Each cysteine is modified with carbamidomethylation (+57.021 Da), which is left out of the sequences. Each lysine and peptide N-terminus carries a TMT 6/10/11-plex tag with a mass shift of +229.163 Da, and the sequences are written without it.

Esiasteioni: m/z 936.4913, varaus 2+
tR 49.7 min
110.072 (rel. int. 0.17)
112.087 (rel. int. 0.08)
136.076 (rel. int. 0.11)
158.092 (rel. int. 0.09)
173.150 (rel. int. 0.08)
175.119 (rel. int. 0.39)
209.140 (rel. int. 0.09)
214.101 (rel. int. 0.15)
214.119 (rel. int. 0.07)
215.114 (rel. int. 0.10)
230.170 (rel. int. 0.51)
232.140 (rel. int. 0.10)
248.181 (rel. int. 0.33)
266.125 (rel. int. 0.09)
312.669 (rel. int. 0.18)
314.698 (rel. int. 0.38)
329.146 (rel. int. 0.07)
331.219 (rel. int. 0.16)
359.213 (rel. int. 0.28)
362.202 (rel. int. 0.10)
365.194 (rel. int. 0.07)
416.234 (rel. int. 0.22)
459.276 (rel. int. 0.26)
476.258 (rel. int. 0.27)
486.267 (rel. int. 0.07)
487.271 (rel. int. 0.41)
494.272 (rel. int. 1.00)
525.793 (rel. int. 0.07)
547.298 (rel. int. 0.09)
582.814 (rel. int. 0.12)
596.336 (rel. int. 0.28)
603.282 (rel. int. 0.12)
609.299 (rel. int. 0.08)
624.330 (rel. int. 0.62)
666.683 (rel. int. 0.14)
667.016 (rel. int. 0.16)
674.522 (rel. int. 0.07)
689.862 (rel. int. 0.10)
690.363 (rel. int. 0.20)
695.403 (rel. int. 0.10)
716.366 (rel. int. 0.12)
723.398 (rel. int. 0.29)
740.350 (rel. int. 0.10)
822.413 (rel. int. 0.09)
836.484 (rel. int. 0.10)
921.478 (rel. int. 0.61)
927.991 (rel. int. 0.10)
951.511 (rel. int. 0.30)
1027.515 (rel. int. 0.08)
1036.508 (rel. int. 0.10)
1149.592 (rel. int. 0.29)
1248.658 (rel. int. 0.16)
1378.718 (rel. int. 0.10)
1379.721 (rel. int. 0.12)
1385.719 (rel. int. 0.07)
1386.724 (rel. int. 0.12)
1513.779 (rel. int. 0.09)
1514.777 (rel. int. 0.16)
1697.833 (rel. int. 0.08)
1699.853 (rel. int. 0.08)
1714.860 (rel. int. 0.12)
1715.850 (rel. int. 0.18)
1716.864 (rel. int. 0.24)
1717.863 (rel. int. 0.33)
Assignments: 494.272 y4 | 624.330 b4 | 921.478 y8 | 230.170 cleaved tag | 487.271 b3 | 175.119 y1 | 951.511 b7 | 1149.592 y10 | 723.398 b5 | 359.213 b1 | 596.336 a4 | 476.258 b7^2 | 459.276 a3 | 416.234 b2 | 690.363 y6-18 | 110.072 Imm-H | 1248.658 y11 | 331.219 a1 | 1514.777 y14+i | 582.814 b9^2 | 1379.721 b11+i | 136.076 Imm-Y | 232.140 y2 | 1036.508 y9 | 689.862 b11^2 | 695.403 a5 | 215.114 y2-17 | 1378.718 b11 | 836.484 b6 | 266.125 internal GAH | 1513.779 y14 | 158.092 y1-17 | 822.413 y7 | 112.087 Imm-R-17 | 609.299 y5 | 365.194 internal GAHV | 214.119 internal VN | 329.146 internal DVN | 525.793 b8^2 | 1385.719 y12
ID: EGAHVLDVNVDYVGR (99%)
Elemental formula: C79[13C]4H131N22[15N]O26; Observed mass: 1870.968 Da; Order taken from the database: Y12-V13

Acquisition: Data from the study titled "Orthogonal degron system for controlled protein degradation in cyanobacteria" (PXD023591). Sample from Synechococcus elongatus PCC 7942 = FACHB-805. The sample: strain: PCC 7942; method: TMT labelling, nanoLC-MS/MS Q Exactive HF-X, HCD DDA; mixed conditions: uninduced, 2 h induced, 4 h induced degron system (3 replicates each). Peptides were produced with trypsin as the protease.